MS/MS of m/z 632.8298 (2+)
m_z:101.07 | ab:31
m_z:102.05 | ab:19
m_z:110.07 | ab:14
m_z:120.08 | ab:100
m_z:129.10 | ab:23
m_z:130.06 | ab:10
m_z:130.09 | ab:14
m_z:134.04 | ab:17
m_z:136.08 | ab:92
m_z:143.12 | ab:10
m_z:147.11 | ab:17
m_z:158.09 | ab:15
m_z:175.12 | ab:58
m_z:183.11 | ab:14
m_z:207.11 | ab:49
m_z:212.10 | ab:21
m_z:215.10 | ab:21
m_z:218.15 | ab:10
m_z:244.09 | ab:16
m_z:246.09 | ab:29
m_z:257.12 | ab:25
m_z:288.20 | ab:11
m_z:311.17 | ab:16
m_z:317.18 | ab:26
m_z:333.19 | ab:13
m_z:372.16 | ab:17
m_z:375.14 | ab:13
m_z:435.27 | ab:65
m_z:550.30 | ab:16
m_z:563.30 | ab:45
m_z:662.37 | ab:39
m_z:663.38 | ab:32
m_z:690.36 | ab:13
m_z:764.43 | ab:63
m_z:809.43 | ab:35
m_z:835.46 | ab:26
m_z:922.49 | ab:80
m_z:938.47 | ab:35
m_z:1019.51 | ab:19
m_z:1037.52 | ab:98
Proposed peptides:
  GAVDSATLDFLR - secure, 99%
Mods: none
Formula: C55H89N15O19
Intensity explained: 50%
Cleavages seen: 9 of 11
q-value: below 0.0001
Precursor neutral mass: 1263.645 Da
Fragment matches:
101.07: a2
120.08: imm. F
158.09: y1-NH3
175.12: y1
215.10: int. VD
288.20: y2
435.27: y3
550.30: y4
663.38: y5
764.43: y6
835.46: y7
922.49: y8
1019.51: y9-H2O
1037.52: y9

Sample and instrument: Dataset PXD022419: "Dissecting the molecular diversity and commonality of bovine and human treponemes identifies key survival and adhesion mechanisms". Sample conditions: material: cell pellet. Protein cleavage by trypsin. The data come from Q Exactive.